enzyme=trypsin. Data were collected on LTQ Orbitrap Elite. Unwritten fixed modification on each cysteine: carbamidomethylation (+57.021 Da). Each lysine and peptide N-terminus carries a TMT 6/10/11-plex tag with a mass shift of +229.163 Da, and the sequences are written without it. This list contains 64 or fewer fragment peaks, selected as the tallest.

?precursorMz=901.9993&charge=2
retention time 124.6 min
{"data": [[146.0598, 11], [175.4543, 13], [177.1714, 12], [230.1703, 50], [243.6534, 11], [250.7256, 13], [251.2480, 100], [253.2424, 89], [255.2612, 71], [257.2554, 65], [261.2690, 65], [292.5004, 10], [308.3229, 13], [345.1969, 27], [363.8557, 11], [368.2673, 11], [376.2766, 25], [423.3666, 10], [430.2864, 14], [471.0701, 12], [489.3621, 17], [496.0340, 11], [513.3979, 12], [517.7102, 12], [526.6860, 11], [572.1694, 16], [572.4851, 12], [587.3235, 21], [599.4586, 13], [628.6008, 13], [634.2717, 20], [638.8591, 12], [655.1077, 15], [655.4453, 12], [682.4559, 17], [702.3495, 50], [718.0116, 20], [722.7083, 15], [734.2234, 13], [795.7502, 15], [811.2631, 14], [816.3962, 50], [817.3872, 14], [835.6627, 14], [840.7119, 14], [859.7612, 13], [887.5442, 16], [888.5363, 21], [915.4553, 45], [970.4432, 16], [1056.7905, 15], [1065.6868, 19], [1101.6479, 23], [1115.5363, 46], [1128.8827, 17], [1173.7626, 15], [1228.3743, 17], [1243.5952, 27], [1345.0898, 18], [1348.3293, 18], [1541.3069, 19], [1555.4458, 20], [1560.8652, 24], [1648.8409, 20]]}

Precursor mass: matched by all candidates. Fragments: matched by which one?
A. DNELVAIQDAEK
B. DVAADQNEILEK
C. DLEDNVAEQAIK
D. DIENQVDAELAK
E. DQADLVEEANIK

Candidate C: DLEDNVAEQAIK.

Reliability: 0.99
Peak identities:
cleaved tag 230.1703
b1 345.1969
y1 376.2766
a2 430.2864
y2 489.3621
b3 587.3235
b4 702.3495
b5 816.3962
y6 888.5363
b6 915.4553
y8 1101.6479
b8 1115.5363
b9 1243.5952